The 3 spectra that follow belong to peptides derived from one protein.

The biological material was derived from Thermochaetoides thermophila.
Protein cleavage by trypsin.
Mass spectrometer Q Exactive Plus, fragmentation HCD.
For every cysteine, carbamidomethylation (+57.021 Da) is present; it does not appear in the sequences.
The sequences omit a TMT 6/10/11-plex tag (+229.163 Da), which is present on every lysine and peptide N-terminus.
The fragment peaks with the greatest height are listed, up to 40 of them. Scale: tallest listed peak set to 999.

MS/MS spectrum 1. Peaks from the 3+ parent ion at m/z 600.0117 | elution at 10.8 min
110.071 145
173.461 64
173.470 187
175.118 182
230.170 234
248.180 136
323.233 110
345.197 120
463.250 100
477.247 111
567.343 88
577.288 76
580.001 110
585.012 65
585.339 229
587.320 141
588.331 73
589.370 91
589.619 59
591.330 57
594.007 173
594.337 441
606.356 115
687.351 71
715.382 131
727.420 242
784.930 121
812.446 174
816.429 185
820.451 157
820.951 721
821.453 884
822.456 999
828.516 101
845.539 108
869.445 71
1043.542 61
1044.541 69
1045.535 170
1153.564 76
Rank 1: DLEQTHAEIKR
Reliability: 99%
Other contenders: none
Assigned peaks: Imm-H (110.071), y1 (175.118), cleaved tag (230.170), y3 2+ (323.233), b1 (345.197), b6 2+ (477.247), b8 2+ (577.288), b3 (587.320), precursor-H2O 3+ (594.007), precursor-NH3 3+ (594.337), y8 2+ (606.356), b4 (715.382), y10 2+ (727.420), b5 (816.429), y5-NH3 (828.516), y5 (845.539), b8 (1153.564)

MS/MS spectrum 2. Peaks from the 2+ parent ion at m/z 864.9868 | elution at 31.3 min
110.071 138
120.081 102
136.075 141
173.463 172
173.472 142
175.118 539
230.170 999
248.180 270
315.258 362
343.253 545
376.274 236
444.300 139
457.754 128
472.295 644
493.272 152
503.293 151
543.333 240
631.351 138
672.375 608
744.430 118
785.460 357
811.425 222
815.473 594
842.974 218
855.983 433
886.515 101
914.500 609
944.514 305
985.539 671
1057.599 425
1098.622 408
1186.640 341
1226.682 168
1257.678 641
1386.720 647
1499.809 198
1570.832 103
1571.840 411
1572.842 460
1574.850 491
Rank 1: LEAELEALQGTAVR
Reliability: 99%
Other contenders: none
Assigned peaks: y1 (175.118), cleaved tag (230.170), a1 (315.258), b1 (343.253), a2 (444.300), b2 (472.295), y5 (503.293), b3 (543.333), y6 (631.351), b4 (672.375), y7 (744.430), b5 (785.460), y8 (815.473), precursor-H2O 2+ (855.983), b6 (914.500), y9 (944.514), b7 (985.539), y10 (1057.599), b8 (1098.622), y11 (1186.640), b9 (1226.682), y12 (1257.678), y13 (1386.720)

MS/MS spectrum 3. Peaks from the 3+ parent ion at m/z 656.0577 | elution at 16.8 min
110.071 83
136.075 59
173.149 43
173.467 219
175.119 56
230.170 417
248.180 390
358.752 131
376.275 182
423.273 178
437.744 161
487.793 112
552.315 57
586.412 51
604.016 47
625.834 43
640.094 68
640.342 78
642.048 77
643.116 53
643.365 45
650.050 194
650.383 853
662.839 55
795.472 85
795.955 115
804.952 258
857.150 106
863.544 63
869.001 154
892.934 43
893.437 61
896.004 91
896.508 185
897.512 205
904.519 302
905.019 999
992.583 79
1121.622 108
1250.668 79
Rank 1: FKEEEEALRK
Reliability: 99%
Other contenders: none
Assigned peaks: cleaved tag (230.170), y4 2+ (358.752), y1 (376.275), y5 2+ (423.273), y6 2+ (487.793), y7 2+ (552.315), b6 2+ (625.834), precursor-H2O 3+ (650.050), precursor-NH3 3+ (650.383), y9 2+ (795.472), b9 2+ (795.955), b3 (863.544), b4 (992.583), b5 (1121.622), b6 (1250.668)

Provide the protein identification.
Putative GTP binding protein (CTHT_0061230, G0SF92, Chaetomium thermophilum).

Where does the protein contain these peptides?
FKEEEEALRK (317-326), DLEQTHAEIKR (356-366), LEAELEALQGTAVR (367-380).

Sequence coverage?
Of 385 residues, they cover 35 (9%).